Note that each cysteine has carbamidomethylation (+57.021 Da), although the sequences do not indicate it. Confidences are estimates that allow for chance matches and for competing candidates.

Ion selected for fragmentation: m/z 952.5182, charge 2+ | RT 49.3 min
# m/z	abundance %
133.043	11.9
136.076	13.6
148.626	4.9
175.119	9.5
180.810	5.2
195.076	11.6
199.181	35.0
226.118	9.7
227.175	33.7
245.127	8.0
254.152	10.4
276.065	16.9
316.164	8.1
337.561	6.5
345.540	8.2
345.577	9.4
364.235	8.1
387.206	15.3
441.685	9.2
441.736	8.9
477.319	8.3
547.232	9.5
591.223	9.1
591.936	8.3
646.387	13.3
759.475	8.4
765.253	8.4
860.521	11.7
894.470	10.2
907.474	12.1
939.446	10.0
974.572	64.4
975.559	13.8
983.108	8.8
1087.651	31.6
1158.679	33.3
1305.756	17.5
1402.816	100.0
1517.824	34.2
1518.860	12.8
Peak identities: y13 (1402.816), y9 (974.572), a2 (199.181), y14 (1517.824), b2 (227.175), y11 (1158.679), y10 (1087.651), y12 (1305.756), int CD (276.065), b3 (387.206), y6 (646.387), immonium C(cam) (133.043), y8 (860.521), y1 (175.119), y7 (759.475), int PFA (316.164), int PF (245.127)
Sequence: ILCDPFAINTLALSTVR
Match confidence: near certain
Other candidates: n/a
Modified residues: only the fixed ones
Molecular formula: C85H142N22O25S
Bond coverage: 11 of 16
Organism: Homo sapiens
Residues the ladder does not order: A12-V16

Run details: Source organism: Homo sapiens. Experimental condition: run type: fraction series; strain: MHCC97H; material: cells; health: hepatocellular carcinoma; method: Q Exactive, data-dependent LC-MS/MS; fraction: fraction 19. The fragmentation method was HCD.